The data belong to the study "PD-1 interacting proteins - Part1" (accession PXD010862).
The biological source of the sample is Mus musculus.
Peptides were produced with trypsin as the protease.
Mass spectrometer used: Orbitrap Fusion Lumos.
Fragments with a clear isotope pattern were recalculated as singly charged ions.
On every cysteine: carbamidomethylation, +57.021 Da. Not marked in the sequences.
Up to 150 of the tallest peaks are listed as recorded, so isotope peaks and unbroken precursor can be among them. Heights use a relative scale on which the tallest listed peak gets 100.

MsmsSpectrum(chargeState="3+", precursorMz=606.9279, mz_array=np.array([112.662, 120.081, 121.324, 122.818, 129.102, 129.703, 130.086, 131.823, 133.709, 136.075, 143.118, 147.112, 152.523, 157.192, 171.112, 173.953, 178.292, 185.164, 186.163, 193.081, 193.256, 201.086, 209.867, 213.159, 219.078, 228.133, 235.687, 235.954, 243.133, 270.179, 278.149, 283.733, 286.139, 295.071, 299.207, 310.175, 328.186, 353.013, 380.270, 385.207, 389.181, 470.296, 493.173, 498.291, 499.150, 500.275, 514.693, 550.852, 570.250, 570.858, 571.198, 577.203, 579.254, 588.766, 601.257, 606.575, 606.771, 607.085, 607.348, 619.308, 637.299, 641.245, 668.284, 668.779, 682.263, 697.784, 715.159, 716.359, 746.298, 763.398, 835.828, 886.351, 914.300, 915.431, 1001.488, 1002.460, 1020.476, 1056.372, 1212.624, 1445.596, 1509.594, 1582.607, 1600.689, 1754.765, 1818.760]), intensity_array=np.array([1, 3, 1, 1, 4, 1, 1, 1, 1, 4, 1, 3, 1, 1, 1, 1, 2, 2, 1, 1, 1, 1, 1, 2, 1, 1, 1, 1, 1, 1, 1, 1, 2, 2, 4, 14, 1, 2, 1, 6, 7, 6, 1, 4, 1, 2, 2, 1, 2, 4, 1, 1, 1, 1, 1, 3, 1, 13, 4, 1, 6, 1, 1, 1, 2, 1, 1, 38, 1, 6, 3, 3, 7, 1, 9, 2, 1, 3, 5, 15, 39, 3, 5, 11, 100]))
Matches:
1) M[Oxidation]APYQGPDAAPGALDYK, carrying a calcium ion in place of two protons (+37.947 Da) at an undetermined site, probability 40%
2) another sequence or form, probability 60%
Precursor neutral mass: 1817.762 Da
Fragment assignments:
- 147.112: y1
- 310.175: y2
- 763.398: y7
- 1600.689: y15
- 219.078: b2
- 914.300: b8
- 1056.372: b10
- 1509.594: b15
- 129.102: y1-H2O
- 130.086: y1-NH3
- 1445.596: b15-CH4SO
- 1818.760: precursor
- 389.181: internal PYQ
- 136.075: imm Y